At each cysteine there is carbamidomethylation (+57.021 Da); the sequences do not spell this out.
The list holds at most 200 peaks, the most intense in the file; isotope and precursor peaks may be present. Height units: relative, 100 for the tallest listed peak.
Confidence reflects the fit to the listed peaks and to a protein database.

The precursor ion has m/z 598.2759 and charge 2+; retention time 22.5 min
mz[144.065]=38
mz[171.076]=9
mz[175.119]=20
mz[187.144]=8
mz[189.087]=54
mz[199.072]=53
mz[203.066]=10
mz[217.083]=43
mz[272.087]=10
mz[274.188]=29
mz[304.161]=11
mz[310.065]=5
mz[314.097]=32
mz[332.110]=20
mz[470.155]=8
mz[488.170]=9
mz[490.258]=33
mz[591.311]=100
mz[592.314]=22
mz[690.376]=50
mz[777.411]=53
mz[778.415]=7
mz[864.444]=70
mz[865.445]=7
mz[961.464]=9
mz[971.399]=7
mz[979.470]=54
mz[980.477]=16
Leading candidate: DTDSSVTSEVR - 99%
Modifications: none | Molecular formula: C46H78N14O23 | Theoretical neutral mass: 1194.5364 Da | Precursor error: +0.7 ppm | Matched intensity: 87% | Backbone bonds with an ion: 8 of 10 | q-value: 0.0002 | Precursor neutral mass: 1194.537 Da
Peak assignments:
y1: 175.119
a2: 189.087
b2-H2O: 199.072
DS internal: 203.066
b2: 217.083
y2: 274.188
b3-H2O: 314.097
b3: 332.110
y4: 490.258
y5: 591.311
y5 iso1: 592.314
y6: 690.376
y7: 777.411
y7 iso1: 778.415
y8: 864.444
y8 iso1: 865.445
y9-H2O: 961.464
y9: 979.470
y9 iso1: 980.477

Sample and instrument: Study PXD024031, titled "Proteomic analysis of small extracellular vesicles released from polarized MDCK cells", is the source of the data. Sample species: Canis lupus familiaris. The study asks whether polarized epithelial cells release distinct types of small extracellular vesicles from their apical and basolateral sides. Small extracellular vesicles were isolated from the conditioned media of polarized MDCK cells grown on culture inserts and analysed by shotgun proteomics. Sample details: strain: MDCK; material: small extracellular vesicles (100,000 g pellet) from conditioned medium; medium: culture medium without fetal bovine serum. The digest was prepared with trypsin. MS/MS acquired on Q Exactive.